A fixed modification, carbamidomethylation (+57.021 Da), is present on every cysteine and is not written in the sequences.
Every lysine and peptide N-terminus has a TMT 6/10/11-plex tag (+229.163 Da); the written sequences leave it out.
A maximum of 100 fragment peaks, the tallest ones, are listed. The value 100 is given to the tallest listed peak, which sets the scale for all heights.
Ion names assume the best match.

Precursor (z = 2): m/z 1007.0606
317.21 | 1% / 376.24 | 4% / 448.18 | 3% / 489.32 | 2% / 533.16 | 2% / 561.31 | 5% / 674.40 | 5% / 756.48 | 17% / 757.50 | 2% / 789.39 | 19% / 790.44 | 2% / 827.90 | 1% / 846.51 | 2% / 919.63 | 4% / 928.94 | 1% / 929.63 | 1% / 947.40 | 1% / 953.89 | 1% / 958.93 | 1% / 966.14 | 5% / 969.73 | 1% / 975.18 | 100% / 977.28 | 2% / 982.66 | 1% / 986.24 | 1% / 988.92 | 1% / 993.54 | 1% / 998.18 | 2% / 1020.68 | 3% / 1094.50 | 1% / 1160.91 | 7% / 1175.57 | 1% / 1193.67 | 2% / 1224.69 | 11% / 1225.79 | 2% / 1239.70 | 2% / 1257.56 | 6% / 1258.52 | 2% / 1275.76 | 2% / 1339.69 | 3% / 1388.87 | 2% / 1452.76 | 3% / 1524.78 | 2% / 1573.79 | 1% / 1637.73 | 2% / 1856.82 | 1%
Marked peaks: 376.24 [y1] | 489.32 [y2] | 756.48 [y5] | 919.63 [y6] | 1020.68 [y7] | 1224.69 [y9] | 1339.69 [y10] | 1452.76 [y11] | 317.21 [b1] | 448.18 [b2] | 561.31 [b3] | 674.40 [b4] | 789.39 [b5] | 846.51 [b6] | 993.54 [b7] | 1094.50 [b8] | 1257.56 [b9] | 1524.78 [b12] | 1637.73 [b13] | 998.18 [precursor-H2O²⁺] | 757.50 [y5+i] | 790.44 [b5+i] | 1225.79 [y9+i] | 1258.52 [b9+i]
Possible sequences: {"SMIIDGM[Oxidation]TYPGIIK": 0.99}
PTMs: oxidation on M7
Monoisotopic mass: 2012.1092 Da
Intensity explained: 43%
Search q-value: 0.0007
Source protein: Inter-alpha-trypsin inhibitor heavy chain H4 (ITIH4, Q14624)
Protein positions: 83-96
Species: Homo sapiens
Specificity: one end was not made by the enzyme
Residues whose order the peaks leave open: P10-I12

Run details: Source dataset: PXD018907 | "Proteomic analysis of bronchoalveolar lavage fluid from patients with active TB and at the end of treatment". The sample originates from Homo sapiens. Sample conditions: material: bronchoalveolar lavage fluid supernatant; mixed groups: active TB pretreatment and end of treatment in one TMT set; extract: albumin and IgG depleted, C18 StageTip fractionated peptides; fraction: fraction 7. Digest: trypsin. Fragmentation: CID; instrument: Orbitrap Fusion Lumos. Expect fragment mass errors of up to 0.5 m/z.